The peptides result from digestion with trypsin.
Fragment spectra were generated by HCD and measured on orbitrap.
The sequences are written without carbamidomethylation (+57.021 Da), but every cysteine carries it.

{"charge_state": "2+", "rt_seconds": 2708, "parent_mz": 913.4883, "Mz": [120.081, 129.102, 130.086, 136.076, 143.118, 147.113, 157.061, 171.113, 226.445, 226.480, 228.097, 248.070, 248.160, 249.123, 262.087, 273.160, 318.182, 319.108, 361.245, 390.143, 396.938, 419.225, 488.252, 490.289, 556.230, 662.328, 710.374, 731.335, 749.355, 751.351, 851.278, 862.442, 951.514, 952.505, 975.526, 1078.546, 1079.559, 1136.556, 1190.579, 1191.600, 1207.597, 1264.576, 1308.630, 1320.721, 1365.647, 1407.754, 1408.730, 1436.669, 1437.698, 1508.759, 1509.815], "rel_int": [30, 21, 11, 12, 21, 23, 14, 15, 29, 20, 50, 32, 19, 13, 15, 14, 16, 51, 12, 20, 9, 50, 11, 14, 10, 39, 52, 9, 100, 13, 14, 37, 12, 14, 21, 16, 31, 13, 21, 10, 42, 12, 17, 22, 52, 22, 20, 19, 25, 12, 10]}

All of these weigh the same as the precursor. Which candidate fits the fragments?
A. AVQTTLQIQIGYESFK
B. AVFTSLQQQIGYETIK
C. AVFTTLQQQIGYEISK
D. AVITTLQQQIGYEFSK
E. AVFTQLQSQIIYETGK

Answer B: AVFTSLQQQIGYETIK.

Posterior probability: 99%
Ions assigned: imm F at 120.081; y1-H2O at 129.102; y1-NH3 at 130.086; imm Y at 136.076; a2 at 143.118; y1 at 147.113; b2 at 171.113; b3 at 318.182; y3 at 361.245; b4 at 419.225; b5-H2O at 488.252; y4 at 490.289; y6 at 710.374; y8 at 951.514; y11 at 1320.721; y12 at 1407.754